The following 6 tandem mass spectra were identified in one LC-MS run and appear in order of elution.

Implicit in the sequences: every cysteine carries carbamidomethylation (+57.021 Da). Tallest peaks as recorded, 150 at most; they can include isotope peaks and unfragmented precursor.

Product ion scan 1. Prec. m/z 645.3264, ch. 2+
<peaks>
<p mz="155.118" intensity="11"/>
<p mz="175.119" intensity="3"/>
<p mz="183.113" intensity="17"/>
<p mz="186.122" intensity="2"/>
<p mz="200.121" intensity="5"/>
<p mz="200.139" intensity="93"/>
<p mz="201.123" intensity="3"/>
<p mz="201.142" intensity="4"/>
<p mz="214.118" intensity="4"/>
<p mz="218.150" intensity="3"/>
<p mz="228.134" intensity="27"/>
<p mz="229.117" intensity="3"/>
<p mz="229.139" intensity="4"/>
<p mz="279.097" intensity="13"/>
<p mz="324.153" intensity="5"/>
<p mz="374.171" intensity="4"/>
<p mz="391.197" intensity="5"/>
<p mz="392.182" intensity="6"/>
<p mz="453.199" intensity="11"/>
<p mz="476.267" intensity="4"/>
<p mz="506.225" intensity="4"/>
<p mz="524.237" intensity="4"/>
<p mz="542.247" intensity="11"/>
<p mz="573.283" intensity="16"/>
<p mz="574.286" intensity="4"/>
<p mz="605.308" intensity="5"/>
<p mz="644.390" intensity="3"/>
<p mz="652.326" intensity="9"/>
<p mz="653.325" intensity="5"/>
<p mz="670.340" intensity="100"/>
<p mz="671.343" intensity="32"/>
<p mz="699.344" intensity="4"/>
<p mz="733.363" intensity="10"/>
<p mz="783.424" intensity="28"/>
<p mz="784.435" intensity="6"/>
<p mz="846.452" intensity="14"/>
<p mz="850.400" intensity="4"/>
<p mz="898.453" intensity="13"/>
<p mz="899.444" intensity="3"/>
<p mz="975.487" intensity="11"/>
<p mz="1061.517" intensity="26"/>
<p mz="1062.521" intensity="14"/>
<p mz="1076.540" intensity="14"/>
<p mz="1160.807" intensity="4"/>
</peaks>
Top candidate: VNTELQEGLMR
How sure: 0.90
Modified residues: none; Share of listed intensity explained: 12%; Species: Pseudomonas aeruginosa
Annotation: 1076.540 y9, 846.452 y7, 975.487 y8, 733.363 y6, 605.308 y5, 214.118 b2, 476.267 y4, 175.119 y1, 186.122 a2
Probable co-eluting peptide: NLYDLPPEEAK (2+, m/z 644.82): 218.150 y2, 228.134 b2, 391.197 b3, 506.225 b4, 670.340 y6, 783.424 y7, 898.453 y8, 1061.517 y9

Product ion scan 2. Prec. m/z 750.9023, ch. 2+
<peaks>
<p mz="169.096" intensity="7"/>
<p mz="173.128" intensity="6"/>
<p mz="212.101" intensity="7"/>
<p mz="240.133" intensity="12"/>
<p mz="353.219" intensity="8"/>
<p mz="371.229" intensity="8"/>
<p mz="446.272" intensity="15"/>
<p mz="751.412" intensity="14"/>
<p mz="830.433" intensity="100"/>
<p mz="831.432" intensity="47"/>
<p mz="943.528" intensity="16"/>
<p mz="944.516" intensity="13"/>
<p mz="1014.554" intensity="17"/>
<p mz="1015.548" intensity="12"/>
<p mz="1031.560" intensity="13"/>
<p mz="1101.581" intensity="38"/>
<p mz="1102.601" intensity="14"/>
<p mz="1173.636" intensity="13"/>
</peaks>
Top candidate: VGATASALPSAESLAR
How sure: 0.90
Modified residues: none; Share of listed intensity explained: 65%; Species: Pseudomonas aeruginosa
Annotation: 830.433 y8, 831.432 y8 iso1, 1101.581 y11, 1014.554 y10, 943.528 y9, 446.272 y4

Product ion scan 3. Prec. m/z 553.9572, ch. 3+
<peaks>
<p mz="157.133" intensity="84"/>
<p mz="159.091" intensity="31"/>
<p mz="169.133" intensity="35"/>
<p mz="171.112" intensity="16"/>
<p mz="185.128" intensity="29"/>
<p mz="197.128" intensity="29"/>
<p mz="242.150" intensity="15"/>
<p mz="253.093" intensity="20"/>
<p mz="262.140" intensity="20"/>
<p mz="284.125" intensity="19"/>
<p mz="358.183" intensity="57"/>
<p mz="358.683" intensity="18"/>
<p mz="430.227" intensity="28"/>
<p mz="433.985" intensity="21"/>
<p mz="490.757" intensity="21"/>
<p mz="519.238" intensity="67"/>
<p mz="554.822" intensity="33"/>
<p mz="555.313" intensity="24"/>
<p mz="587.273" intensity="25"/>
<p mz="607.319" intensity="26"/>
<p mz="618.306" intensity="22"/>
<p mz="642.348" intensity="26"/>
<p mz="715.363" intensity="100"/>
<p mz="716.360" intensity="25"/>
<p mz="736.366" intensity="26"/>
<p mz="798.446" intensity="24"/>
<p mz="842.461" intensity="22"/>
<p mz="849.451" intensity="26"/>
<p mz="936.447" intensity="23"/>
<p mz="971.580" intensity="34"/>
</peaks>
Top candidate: KSPTIDVGFPVADADK
How sure: 0.90
Modified residues: none; Share of listed intensity explained: 38%; Species: Pseudomonas aeruginosa
Annotation: 715.363 y7, 519.238 y5, 358.183 y7^2, 642.348 b6, 716.360 y7 iso1, 798.446 b8, 618.306 y6, 262.140 y2, 358.683 y7^2 iso1

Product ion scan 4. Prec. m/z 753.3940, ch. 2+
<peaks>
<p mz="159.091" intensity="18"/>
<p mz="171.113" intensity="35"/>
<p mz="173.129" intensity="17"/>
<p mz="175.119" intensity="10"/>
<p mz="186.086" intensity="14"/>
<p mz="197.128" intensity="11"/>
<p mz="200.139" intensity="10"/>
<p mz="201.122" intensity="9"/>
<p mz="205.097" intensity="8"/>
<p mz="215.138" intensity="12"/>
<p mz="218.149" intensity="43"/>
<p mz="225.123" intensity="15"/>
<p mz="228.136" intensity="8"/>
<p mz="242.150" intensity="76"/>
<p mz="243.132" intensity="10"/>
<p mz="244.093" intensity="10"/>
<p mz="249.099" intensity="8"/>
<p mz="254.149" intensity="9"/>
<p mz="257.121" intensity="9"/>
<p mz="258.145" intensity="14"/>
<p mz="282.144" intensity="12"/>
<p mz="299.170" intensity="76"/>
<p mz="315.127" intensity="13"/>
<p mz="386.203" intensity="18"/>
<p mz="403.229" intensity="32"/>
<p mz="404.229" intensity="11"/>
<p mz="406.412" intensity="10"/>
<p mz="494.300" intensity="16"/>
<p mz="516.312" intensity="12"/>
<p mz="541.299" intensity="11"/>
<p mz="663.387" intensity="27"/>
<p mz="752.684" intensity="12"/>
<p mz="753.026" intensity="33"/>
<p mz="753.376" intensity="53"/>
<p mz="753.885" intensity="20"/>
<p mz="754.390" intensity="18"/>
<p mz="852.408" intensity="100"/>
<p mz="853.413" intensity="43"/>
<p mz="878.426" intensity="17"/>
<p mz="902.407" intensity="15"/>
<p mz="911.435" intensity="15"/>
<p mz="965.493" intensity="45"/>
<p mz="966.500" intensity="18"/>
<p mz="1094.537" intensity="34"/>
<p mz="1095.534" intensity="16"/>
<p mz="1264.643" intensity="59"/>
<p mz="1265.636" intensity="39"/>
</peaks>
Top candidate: IQGLELGADDYLAK
How sure: 0.90
Modified residues: none; Share of listed intensity explained: 63%
Annotation: 852.408 y8, 299.170 b3, 242.150 b2, 1264.643 y12, 965.493 y9, 218.149 y2, 853.413 y8 iso1, 1265.636 y12 iso1, 171.113 int. GL, 1094.537 y10, 966.500 y9 iso1, 1095.534 y10 iso1, 494.300 y4, 225.123 b2-17, 186.086 int. QG, 282.144 b3-17, 215.138 int. LE-28, 541.299 b5, 243.132 int. LE, 244.093 int. GAD, 200.139 y2-18, 201.122 y2-17

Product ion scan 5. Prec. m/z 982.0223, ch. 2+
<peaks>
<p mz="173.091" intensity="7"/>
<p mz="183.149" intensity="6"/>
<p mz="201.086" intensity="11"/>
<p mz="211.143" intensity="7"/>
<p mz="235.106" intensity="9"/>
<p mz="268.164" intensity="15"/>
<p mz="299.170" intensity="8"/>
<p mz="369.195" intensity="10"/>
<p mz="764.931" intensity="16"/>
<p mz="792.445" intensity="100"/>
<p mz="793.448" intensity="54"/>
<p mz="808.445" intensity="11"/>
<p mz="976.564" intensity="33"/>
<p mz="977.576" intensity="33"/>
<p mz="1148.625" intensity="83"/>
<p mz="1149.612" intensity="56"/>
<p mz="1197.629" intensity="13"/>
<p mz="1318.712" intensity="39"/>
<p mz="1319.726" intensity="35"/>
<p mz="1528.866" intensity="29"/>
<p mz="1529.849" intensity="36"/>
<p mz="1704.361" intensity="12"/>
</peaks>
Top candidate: AEFSPLGLGDALPIAAAHGR
How sure: 0.90
Modified residues: none; Share of listed intensity explained: 80%; Species: Pseudomonas aeruginosa
Annotation: 792.445 y8, 1148.625 y12, 793.448 y8 iso1, 1318.712 y14, 1319.726 y14 iso1, 977.576 y10 iso1, 976.564 y10, 1528.866 y16, 764.931 y16^2, 268.164 int. PLG, 808.445 y17^2, 201.086 b2, 369.195 y3, 235.106 int. FS, 211.143 int. PL, 173.091 a2, 183.149 int. PL-28

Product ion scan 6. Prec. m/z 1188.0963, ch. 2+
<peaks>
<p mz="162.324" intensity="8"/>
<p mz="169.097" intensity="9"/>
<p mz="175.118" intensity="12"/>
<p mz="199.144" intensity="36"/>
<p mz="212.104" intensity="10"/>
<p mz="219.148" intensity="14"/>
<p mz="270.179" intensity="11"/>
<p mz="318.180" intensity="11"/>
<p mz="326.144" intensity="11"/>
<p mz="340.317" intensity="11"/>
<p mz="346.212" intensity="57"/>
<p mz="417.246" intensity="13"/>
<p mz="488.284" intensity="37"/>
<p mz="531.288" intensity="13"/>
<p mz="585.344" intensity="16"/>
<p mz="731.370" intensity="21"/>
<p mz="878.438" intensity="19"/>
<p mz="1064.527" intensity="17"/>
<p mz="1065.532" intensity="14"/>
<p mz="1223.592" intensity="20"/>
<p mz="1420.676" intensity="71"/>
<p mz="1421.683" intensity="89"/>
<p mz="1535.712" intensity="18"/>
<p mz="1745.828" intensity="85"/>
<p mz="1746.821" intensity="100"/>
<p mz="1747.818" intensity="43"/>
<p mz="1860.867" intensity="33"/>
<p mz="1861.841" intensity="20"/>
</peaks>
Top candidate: VVFVANPNNPTGTWFGADALER
How sure: 0.90
Modified residues: none; Share of listed intensity explained: 79%; Species: Pseudomonas aeruginosa
Annotation: 1746.821 y16 iso1, 1421.683 y13 iso1, 1745.828 y16, 1420.676 y13, 346.212 b3, 1747.818 y16 iso2, 488.284 y4, 199.144 b2, 731.370 y7, 878.438 y8, 1064.527 y9, 1065.532 y9 iso1, 417.246 y3, 175.118 y1, 326.144 int. NPN, 318.180 int. FVA, 212.104 int. NP

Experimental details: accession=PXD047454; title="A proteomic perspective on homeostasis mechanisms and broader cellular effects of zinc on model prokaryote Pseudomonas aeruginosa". Sampled organism(s): Pseudomonas aeruginosa PAO1. The sample: material: cells; medium: M9 minimal medium; time: 16 h (mid-log phase). The proteins were cleaved with trypsin. What were the spectra measured on? Q Exactive.